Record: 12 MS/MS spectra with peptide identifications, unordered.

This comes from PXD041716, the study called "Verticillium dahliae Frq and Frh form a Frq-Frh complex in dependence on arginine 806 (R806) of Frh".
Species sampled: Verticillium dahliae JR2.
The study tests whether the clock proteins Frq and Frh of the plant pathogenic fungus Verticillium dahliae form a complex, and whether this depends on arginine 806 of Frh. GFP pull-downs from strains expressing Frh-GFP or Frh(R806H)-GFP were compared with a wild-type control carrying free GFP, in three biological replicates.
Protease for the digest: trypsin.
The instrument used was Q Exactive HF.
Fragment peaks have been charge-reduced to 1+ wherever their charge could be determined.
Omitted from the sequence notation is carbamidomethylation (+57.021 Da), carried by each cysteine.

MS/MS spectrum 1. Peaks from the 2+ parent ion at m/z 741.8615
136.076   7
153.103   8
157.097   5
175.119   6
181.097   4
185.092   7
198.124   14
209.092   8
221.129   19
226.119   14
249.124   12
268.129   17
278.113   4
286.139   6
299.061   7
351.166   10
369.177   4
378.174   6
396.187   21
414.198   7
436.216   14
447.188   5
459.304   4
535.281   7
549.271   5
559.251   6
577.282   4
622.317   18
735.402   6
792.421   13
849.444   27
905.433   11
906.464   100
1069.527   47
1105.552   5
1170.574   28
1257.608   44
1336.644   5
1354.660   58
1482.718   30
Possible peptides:
1. TFESITDDDGRVK (0.90)
Assigned peaks:
136.076   7 unassigned
153.103   8 unassigned
157.097   5 unassigned
175.119   6 unassigned
181.097   4 unassigned
185.092   7 unassigned
198.124   14 unassigned
209.092   8 unassigned
221.129   19 a2
226.119   14 unassigned
249.124   12 b2
268.129   17 unassigned
278.113   4 unassigned
286.139   6 unassigned
299.061   7 unassigned
351.166   10 unassigned
369.177   4 unassigned
378.174   6 unassigned
396.187   21 unassigned
414.198   7 unassigned
436.216   14 unassigned
447.188   5 b4-H2O
459.304   4 y4
535.281   7 unassigned
549.271   5 unassigned
559.251   6 unassigned
577.282   4 unassigned
622.317   18 unassigned
735.402   6 unassigned
792.421   13 unassigned
849.444   27 unassigned
905.433   11 y8
906.464   100 unassigned
1069.527   47 unassigned
1105.552   5 y10
1170.574   28 unassigned
1257.608   44 unassigned
1336.644   5 unassigned
1354.660   58 unassigned
1482.718   30 unassigned

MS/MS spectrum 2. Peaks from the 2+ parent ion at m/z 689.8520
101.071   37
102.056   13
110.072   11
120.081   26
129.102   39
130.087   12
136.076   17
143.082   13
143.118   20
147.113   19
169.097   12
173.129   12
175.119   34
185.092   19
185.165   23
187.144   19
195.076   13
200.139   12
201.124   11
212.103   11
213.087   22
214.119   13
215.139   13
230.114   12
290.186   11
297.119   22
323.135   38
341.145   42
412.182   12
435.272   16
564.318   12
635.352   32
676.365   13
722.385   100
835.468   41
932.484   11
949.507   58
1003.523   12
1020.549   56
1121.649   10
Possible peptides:
1. ETQANLSAEFLR (0.99)
Assigned peaks:
101.071   37 immonium Q
102.056   13 a1
110.072   11 unassigned
120.081   26 immonium F
129.102   39 unassigned
130.087   12 unassigned
136.076   17 unassigned
143.082   13 unassigned
143.118   20 unassigned
147.113   19 unassigned
169.097   12 unassigned
173.129   12 int. LS-CO
175.119   34 y1
185.092   19 unassigned
185.165   23 unassigned
187.144   19 unassigned
195.076   13 unassigned
200.139   12 unassigned
201.124   11 int. LS
212.103   11 int. TQ-H2O
213.087   22 b2-H2O
214.119   13 unassigned
215.139   13 unassigned
230.114   12 int. TQ
290.186   11 unassigned
297.119   22 unassigned
323.135   38 unassigned
341.145   42 b3-H2O
412.182   12 b4-H2O
435.272   16 y3
564.318   12 y4
635.352   32 y5
676.365   13 unassigned
722.385   100 y6
835.468   41 y7
932.484   11 y8-NH3
949.507   58 y8
1003.523   12 y9-NH3
1020.549   56 y9
1121.649   10 unassigned

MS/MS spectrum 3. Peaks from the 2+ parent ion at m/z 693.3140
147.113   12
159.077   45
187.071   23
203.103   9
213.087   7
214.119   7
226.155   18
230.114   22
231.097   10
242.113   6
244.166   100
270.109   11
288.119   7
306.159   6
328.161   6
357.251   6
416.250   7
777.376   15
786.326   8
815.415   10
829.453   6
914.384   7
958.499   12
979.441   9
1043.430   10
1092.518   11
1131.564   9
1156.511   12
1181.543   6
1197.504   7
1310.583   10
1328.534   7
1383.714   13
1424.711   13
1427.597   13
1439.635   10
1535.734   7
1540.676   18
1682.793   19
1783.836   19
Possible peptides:
1. TQLEQFAM[+15.9949]DMR (0.85)
Assigned peaks:
147.113   12 unassigned
159.077   45 unassigned
187.071   23 unassigned
203.103   9 unassigned
213.087   7 b2-NH3
214.119   7 unassigned
226.155   18 unassigned
230.114   22 b2
231.097   10 unassigned
242.113   6 unassigned
244.166   100 unassigned
270.109   11 unassigned
288.119   7 unassigned
306.159   6 y2
328.161   6 unassigned
357.251   6 unassigned
416.250   7 unassigned
777.376   15 unassigned
786.326   8 y6
815.415   10 unassigned
829.453   6 unassigned
914.384   7 y7
958.499   12 unassigned
979.441   9 unassigned
1043.430   10 y8
1092.518   11 y9-CH4SO
1131.564   9 unassigned
1156.511   12 y9
1181.543   6 unassigned
1197.504   7 unassigned
1310.583   10 unassigned
1328.534   7 unassigned
1383.714   13 unassigned
1424.711   13 unassigned
1427.597   13 unassigned
1439.635   10 unassigned
1535.734   7 unassigned
1540.676   18 unassigned
1682.793   19 unassigned
1783.836   19 unassigned

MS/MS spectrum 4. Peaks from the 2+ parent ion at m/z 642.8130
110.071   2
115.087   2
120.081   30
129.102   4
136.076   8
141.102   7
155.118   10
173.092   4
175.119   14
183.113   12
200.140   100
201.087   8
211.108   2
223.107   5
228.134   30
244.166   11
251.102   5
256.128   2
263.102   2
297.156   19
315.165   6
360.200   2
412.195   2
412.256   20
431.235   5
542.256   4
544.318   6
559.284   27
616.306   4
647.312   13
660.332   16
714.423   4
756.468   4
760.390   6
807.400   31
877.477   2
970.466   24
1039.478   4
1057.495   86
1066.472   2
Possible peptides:
1. NISYFTPSAER (0.99)
Assigned peaks:
110.071   2 unassigned
115.087   2 unassigned
120.081   30 immonium F
129.102   4 unassigned
136.076   8 immonium Y
141.102   7 unassigned
155.118   10 unassigned
173.092   4 int. AE-CO
175.119   14 y1
183.113   12 unassigned
200.140   100 a2
201.087   8 int. AE
211.108   2 b2-NH3
223.107   5 int. SY-CO
228.134   30 b2
244.166   11 unassigned
251.102   5 int. SY
256.128   2 int. PSA
263.102   2 unassigned
297.156   19 b3-H2O
315.165   6 b3
360.200   2 unassigned
412.195   2 unassigned
412.256   20 unassigned
431.235   5 unassigned
542.256   4 y5-NH3
544.318   6 unassigned
559.284   27 y5
616.306   4 unassigned
647.312   13 unassigned
660.332   16 y6
714.423   4 unassigned
756.468   4 unassigned
760.390   6 unassigned
807.400   31 y7
877.477   2 unassigned
970.466   24 y8
1039.478   4 y9-H2O
1057.495   86 y9
1066.472   2 unassigned

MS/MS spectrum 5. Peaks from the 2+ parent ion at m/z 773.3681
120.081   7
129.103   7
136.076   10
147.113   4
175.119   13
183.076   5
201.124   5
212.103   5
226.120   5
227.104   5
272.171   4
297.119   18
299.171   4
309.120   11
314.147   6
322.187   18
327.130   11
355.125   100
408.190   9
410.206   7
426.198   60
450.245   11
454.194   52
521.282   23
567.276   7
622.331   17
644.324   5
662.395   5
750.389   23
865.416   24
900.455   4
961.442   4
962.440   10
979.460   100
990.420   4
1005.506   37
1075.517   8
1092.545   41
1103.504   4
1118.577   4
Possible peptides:
1. [-17.0265]-QAGDVINDQTAQFR (0.99)
Assigned peaks:
120.081   7 immonium F
129.103   7 unassigned
136.076   10 unassigned
147.113   4 unassigned
175.119   13 y1
183.076   5 b2
201.124   5 unassigned
212.103   5 a3
226.120   5 unassigned
227.104   5 unassigned
272.171   4 unassigned
297.119   18 unassigned
299.171   4 unassigned
309.120   11 unassigned
314.147   6 unassigned
322.187   18 y2
327.130   11 a4
355.125   100 b4
408.190   9 unassigned
410.206   7 unassigned
426.198   60 a5
450.245   11 y3
454.194   52 b5
521.282   23 y4
567.276   7 b6
622.331   17 y5
644.324   5 unassigned
662.395   5 unassigned
750.389   23 y6
865.416   24 y7
900.455   4 unassigned
961.442   4 y8-H2O
962.440   10 y8-NH3
979.460   100 y8
990.420   4 unassigned
1005.506   37 unassigned
1075.517   8 y9-NH3
1092.545   41 y9
1103.504   4 unassigned
1118.577   4 unassigned

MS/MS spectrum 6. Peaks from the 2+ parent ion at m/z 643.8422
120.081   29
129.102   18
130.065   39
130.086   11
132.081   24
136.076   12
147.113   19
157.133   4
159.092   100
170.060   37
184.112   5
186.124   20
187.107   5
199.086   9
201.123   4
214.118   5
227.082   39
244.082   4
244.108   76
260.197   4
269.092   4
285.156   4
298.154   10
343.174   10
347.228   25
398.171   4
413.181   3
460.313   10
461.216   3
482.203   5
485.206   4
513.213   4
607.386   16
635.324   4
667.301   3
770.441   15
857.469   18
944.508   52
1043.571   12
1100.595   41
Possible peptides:
1. WGVSSYFLSLK (0.99)
Assigned peaks:
120.081   29 immonium F
129.102   18 y1-H2O
130.065   39 unassigned
130.086   11 y1-NH3
132.081   24 unassigned
136.076   12 immonium Y
147.113   19 y1
157.133   4 unassigned
159.092   100 immonium W
170.060   37 unassigned
184.112   5 unassigned
186.124   20 unassigned
187.107   5 int. VS
199.086   9 unassigned
201.123   4 int. LS
214.118   5 unassigned
227.082   39 unassigned
244.082   4 unassigned
244.108   76 b2
260.197   4 y2
269.092   4 unassigned
285.156   4 unassigned
298.154   10 unassigned
343.174   10 b3
347.228   25 y3
398.171   4 int. SYF
413.181   3 unassigned
460.313   10 y4
461.216   3 unassigned
482.203   5 unassigned
485.206   4 int. SSYF
513.213   4 unassigned
607.386   16 y5
635.324   4 parent-NH3^2+
667.301   3 unassigned
770.441   15 y6
857.469   18 y7
944.508   52 y8
1043.571   12 y9
1100.595   41 y10

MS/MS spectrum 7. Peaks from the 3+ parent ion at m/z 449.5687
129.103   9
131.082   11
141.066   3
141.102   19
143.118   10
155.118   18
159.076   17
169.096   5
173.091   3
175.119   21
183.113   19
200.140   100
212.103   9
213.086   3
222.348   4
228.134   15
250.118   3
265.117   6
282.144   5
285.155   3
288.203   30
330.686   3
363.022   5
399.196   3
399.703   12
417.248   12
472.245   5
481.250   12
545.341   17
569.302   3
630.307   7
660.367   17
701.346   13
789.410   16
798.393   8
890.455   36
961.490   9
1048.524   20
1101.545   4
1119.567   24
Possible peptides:
1. NIASATEDKEIR (0.99)
Assigned peaks:
129.103   9 unassigned
131.082   11 int. AS-CO
141.066   3 int. AS-H2O
141.102   19 unassigned
143.118   10 unassigned
155.118   18 unassigned
159.076   17 int. AS
169.096   5 unassigned
173.091   3 int. AT
175.119   21 y1
183.113   19 unassigned
200.140   100 a2
212.103   9 unassigned
213.086   3 unassigned
222.348   4 unassigned
228.134   15 b2
250.118   3 unassigned
265.117   6 unassigned
282.144   5 b3-NH3
285.155   3 unassigned
288.203   30 y2
330.686   3 y5^2+
363.022   5 unassigned
399.196   3 unassigned
399.703   12 unassigned
417.248   12 y3
472.245   5 y8-H2O^2+
481.250   12 y8^2+
545.341   17 y4
569.302   3 unassigned
630.307   7 unassigned
660.367   17 y5
701.346   13 unassigned
789.410   16 y6
798.393   8 unassigned
890.455   36 y7
961.490   9 y8
1048.524   20 y9
1101.545   4 y10-H2O
1119.567   24 y10

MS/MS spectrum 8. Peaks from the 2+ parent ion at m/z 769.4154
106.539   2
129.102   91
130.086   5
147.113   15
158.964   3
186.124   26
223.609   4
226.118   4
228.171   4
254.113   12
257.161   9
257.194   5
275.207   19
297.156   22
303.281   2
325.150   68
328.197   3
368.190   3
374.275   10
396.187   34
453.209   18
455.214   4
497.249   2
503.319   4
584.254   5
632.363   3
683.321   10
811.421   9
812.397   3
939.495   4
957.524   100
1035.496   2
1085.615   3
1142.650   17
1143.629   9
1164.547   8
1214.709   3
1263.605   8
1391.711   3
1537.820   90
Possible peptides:
1. [-17.0265]-QAAAAGKPVEEEVKK (0.99)
Assigned peaks:
106.539   2 unassigned
129.102   91 y1-H2O
130.086   5 y1-NH3
147.113   15 y1
158.964   3 unassigned
186.124   26 int. GK
223.609   4 unassigned
226.118   4 a3
228.171   4 int. VK
254.113   12 b3
257.161   9 int. AGK
257.194   5 unassigned
275.207   19 y2
297.156   22 a4
303.281   2 unassigned
325.150   68 b4
328.197   3 int. AAGK
368.190   3 a5
374.275   10 y3
396.187   34 b5
453.209   18 b6
455.214   4 int. PVEE
497.249   2 unassigned
503.319   4 y4
584.254   5 int. PVEEE
632.363   3 y5
683.321   10 int. PVEEEV
811.421   9 unassigned
812.397   3 unassigned
939.495   4 unassigned
957.524   100 y8
1035.496   2 b11
1085.615   3 y9
1142.650   17 y10
1143.629   9 unassigned
1164.547   8 b12
1214.709   3 unassigned
1263.605   8 b13
1391.711   3 b14
1537.820   90 parent

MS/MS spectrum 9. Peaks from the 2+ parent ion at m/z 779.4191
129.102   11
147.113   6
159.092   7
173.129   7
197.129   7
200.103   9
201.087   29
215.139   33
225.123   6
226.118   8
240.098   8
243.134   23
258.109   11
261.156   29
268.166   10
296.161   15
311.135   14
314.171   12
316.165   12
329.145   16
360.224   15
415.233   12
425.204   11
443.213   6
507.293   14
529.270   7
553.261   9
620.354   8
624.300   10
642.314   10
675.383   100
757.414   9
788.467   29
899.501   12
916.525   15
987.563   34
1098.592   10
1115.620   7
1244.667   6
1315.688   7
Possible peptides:
1. ELAEQAQLPAFVNK (0.99)
Assigned peaks:
129.102   11 y1-H2O
147.113   6 y1
159.092   7 unassigned
173.129   7 unassigned
197.129   7 unassigned
200.103   9 int. QA
201.087   29 int. AE
215.139   33 a2
225.123   6 b2-H2O
226.118   8 unassigned
240.098   8 int. EQ-H2O
243.134   23 b2
258.109   11 int. EQ
261.156   29 y2
268.166   10 unassigned
296.161   15 b3-H2O
311.135   14 int. AEQ-H2O
314.171   12 b3
316.165   12 int. PAF
329.145   16 int. AEQ
360.224   15 y3
415.233   12 int. PAFV
425.204   11 b4-H2O
443.213   6 b4
507.293   14 y4
529.270   7 unassigned
553.261   9 b5-H2O
620.354   8 unassigned
624.300   10 b6-H2O
642.314   10 b6
675.383   100 y6
757.414   9 unassigned
788.467   29 y7
899.501   12 y8-NH3
916.525   15 y8
987.563   34 y9
1098.592   10 y10-NH3
1115.620   7 y10
1244.667   6 y11
1315.688   7 unassigned

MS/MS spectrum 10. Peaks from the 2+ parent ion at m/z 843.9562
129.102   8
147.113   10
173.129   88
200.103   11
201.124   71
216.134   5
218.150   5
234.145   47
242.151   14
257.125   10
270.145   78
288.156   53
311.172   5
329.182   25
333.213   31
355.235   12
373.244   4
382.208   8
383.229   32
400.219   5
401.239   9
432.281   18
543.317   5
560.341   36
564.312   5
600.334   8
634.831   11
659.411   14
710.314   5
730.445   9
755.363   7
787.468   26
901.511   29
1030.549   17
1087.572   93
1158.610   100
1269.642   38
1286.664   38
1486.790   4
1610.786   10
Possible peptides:
1. SISIQAGENGAVQVVSK (0.99)
Assigned peaks:
129.102   8 y1-H2O
147.113   10 y1
173.129   88 a2
200.103   11 int. QA
201.124   71 b2
216.134   5 y2-H2O
218.150   5 unassigned
234.145   47 y2
242.151   14 int. IQ
257.125   10 int. QAG
270.145   78 b3-H2O
288.156   53 b3
311.172   5 int. SIQ-H2O
329.182   25 int. SIQ
333.213   31 y3
355.235   12 unassigned
373.244   4 a4
382.208   8 unassigned
383.229   32 b4-H2O
400.219   5 int. SIQA
401.239   9 b4
432.281   18 y4
543.317   5 y5-NH3
560.341   36 y5
564.312   5 unassigned
600.334   8 b6
634.831   11 y13-H2O^2+
659.411   14 y6
710.314   5 unassigned
730.445   9 y7
755.363   7 unassigned
787.468   26 y8
901.511   29 y9
1030.549   17 y10
1087.572   93 y11
1158.610   100 y12
1269.642   38 y13-NH3
1286.664   38 y13
1486.790   4 y15
1610.786   10 unassigned

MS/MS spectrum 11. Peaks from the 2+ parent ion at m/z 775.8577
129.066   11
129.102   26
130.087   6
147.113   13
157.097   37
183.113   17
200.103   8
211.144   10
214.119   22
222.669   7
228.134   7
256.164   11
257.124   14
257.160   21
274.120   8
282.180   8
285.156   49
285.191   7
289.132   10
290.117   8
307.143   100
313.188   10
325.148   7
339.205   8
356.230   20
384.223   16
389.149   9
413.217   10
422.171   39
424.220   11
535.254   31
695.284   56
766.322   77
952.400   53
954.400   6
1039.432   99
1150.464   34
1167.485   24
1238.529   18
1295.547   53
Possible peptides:
1. VGVGAQSWACLDCK (0.99)
Assigned peaks:
129.066   11 int. GA
129.102   26 a2
130.087   6 y1-NH3
147.113   13 y1
157.097   37 b2
183.113   17 unassigned
200.103   8 int. AQ
211.144   10 unassigned
214.119   22 int. GVG
222.669   7 unassigned
228.134   7 int. VGA
256.164   11 b3
257.124   14 int. GAQ
257.160   21 unassigned
274.120   8 int. SW
282.180   8 unassigned
285.156   49 int. GVGA
285.191   7 a4
289.132   10 y2-H2O
290.117   8 y2-NH3
307.143   100 y2
313.188   10 b4
325.148   7 unassigned
339.205   8 unassigned
356.230   20 a5
384.223   16 b5
389.149   9 int. CLD
413.217   10 unassigned
422.171   39 y3
424.220   11 unassigned
535.254   31 y4
695.284   56 y5
766.322   77 y6
952.400   53 y7
954.400   6 unassigned
1039.432   99 y8
1150.464   34 y9-NH3
1167.485   24 y9
1238.529   18 y10
1295.547   53 y11

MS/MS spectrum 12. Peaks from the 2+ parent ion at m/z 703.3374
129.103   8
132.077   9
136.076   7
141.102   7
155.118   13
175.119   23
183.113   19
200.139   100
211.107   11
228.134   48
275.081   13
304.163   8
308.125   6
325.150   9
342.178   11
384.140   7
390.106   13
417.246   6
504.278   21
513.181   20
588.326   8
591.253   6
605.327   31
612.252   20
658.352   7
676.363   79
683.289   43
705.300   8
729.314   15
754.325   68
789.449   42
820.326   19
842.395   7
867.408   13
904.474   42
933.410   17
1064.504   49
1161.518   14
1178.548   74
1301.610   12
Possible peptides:
1. NLNCDIATSLER (0.99)
Assigned peaks:
129.103   8 unassigned
132.077   9 unassigned
136.076   7 unassigned
141.102   7 unassigned
155.118   13 unassigned
175.119   23 y1
183.113   19 unassigned
200.139   100 a2
211.107   11 b2-NH3
228.134   48 b2
275.081   13 int. NC
304.163   8 y2
308.125   6 unassigned
325.150   9 b3-NH3
342.178   11 b3
384.140   7 unassigned
390.106   13 int. NCD
417.246   6 y3
504.278   21 y4
513.181   20 unassigned
588.326   8 unassigned
591.253   6 unassigned
605.327   31 y5
612.252   20 unassigned
658.352   7 y6-H2O
676.363   79 y6
683.289   43 unassigned
705.300   8 unassigned
729.314   15 unassigned
754.325   68 unassigned
789.449   42 y7
820.326   19 unassigned
842.395   7 unassigned
867.408   13 unassigned
904.474   42 y8
933.410   17 unassigned
1064.504   49 y9
1161.518   14 y10-NH3
1178.548   74 y10
1301.610   12 unassigned